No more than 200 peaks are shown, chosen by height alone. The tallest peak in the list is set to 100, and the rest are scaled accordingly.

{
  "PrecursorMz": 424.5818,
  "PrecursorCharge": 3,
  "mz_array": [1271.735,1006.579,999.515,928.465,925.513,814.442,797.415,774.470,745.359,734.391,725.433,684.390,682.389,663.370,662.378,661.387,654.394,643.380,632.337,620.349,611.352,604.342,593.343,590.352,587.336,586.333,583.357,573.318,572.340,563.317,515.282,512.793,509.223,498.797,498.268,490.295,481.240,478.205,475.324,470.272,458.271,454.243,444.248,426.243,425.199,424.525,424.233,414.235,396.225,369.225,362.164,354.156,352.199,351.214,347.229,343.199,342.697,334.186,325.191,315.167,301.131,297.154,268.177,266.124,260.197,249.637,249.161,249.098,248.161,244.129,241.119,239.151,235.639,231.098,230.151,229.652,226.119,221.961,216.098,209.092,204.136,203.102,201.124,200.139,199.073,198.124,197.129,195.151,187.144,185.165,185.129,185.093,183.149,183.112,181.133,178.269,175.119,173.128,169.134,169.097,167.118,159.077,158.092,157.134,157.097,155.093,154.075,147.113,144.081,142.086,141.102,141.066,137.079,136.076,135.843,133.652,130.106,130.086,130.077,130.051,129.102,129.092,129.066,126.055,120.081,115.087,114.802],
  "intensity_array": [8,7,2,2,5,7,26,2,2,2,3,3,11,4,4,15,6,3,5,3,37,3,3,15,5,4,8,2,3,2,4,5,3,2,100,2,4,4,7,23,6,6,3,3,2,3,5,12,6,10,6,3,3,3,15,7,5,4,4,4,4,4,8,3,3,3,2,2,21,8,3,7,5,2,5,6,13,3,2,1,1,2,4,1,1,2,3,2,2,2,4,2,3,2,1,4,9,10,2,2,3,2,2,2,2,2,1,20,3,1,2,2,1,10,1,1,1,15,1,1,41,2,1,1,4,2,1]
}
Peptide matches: {"(+26.02)-RESVLGEKSLK": "low"}
Annotated peaks:
| m/z | ion |
|---|---|
| 129.10 | y1-H2O |
| 130.09 | y1-NH3 |
| 147.11 | y1 |
| 229.65 | y4-NH3^2 |
| 249.64 | b4^2 |
| 260.20 | y2 |
| 297.15 | int. GEK-H2O |
| 315.17 | int. GEK |
| 347.23 | y3 |
| 470.27 | a4 |
| 475.32 | y4 |
| 481.24 | b4-NH3 |
| 498.27 | b4 |
| 563.32 | b10^2 |
| 583.36 | a5 |
| 587.34 | y5-NH3 |
| 593.34 | b5-H2O |
| 611.35 | b5 |
| 643.38 | y6-H2O |
| 661.39 | y6 |
| 774.47 | y7 |
| 797.42 | b7 |
| 925.51 | b8 |
| 1271.74 | precursor |

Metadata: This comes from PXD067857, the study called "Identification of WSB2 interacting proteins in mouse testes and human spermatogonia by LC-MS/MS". The study's record names Homo sapiens and Mus musculus. Anti-WSB2 or IgG immunoprecipitation with Protein A Dynabeads, SDS elution, SDS-PAGE, in-gel reduction, alkylation and trypsin digestion, C18 StageTip cleanup; Orbitrap Fusion Lumos HCD, label-free quantification. Conditions of this sample: material: testis lysate; treatment: anti-WSB2 pull-down. The digestion used trypsin. Instrument for these spectra: Orbitrap Fusion Lumos. Fragment m/z values are singly charged equivalents where a charge could be assigned, and as recorded otherwise.